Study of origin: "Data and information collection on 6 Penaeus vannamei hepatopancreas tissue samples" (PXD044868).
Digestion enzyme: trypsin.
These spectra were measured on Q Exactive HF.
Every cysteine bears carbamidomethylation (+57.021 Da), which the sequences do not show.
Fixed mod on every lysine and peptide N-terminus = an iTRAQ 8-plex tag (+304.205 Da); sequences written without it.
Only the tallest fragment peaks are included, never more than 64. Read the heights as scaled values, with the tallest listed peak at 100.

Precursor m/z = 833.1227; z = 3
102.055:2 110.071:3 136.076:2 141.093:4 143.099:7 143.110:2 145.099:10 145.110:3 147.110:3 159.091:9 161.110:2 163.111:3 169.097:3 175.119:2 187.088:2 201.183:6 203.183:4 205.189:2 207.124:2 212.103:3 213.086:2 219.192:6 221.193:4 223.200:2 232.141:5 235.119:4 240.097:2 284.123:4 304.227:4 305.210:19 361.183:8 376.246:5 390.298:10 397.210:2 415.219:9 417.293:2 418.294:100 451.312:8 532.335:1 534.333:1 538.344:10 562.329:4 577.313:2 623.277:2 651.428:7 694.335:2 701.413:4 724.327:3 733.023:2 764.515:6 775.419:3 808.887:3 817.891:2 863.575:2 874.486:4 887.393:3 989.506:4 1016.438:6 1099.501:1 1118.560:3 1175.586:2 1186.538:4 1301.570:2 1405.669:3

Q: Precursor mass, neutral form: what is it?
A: 2496.346 Da [(m/z − 1.00728) × 3].

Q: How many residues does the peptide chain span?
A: Length: 17 residues.

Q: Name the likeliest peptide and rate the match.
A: LNQDVDEGTEQTVILSK
Conf.: secure, 99%
Runners-up: none found

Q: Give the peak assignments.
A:
| m/z | ion |
|---|---|
| 451.31 | y_1+ |
| 538.34 | y_2+ |
| 651.43 | y_3+ |
| 764.52 | y_4+ |
| 863.58 | y_5+ |
| 418.29 | b_1+ |
| 532.34 | b_2+ |
| 775.42 | b_4+ |
| 874.49 | b_5+ |
| 989.51 | b_6+ |
| 1118.56 | b_7+ |
| 1175.59 | b_8+ |
| 1405.67 | b_10+ |
| 390.30 | a_1+ |
| 102.06 | imm(E) |
| 305.21 | whole tag |